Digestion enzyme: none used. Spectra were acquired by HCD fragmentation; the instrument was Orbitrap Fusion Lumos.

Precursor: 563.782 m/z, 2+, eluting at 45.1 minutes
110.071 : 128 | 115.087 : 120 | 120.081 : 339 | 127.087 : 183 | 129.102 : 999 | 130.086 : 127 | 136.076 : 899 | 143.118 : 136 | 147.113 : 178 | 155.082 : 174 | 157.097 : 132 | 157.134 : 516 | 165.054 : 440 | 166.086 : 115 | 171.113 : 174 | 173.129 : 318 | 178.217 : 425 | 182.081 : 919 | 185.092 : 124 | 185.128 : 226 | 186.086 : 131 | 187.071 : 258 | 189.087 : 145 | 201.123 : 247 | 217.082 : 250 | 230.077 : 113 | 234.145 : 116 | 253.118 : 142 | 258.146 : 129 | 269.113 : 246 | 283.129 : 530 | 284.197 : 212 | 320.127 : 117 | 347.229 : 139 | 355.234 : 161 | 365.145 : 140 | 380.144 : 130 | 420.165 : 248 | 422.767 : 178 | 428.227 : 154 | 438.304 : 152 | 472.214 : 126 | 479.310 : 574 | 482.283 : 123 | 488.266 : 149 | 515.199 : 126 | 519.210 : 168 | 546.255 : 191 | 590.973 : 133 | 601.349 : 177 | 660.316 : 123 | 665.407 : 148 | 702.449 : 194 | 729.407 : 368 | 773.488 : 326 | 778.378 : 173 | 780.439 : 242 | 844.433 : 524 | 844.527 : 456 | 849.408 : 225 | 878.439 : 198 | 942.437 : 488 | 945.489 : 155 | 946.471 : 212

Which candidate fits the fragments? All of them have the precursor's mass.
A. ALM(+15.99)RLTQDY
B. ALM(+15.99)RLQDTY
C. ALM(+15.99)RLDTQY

The peptide is ALM(+15.99)RLQDTY (B). b and y ions matched to peaks: 6 for A, 9 for B and 6 for C.

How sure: high, 99%
Peak labels: 182.081 [y1], 283.129 [y2], 942.437 [y7], 185.128 [b2], 488.266 [b4], 601.349 [b5], 729.407 [b6], 844.433 [b7], 945.489 [b8], 380.144 [y3-H2O], 778.378 [y6-NH3], 878.439 [y7-CH4SO], 665.407 [b6-CH4SO], 780.439 [b7-CH4SO], 157.134 [a2], 136.076 [Y immonium]
Further peaks fit a co-eluting peptide: GLLAAQKVISK (2+), giving 147.113 [y1], 171.113 [b2], 234.145 [y2], 284.197 [b3], 347.229 [y3], 355.234 [b4], 702.449 [y6], 773.488 [y7], 844.527 [y8]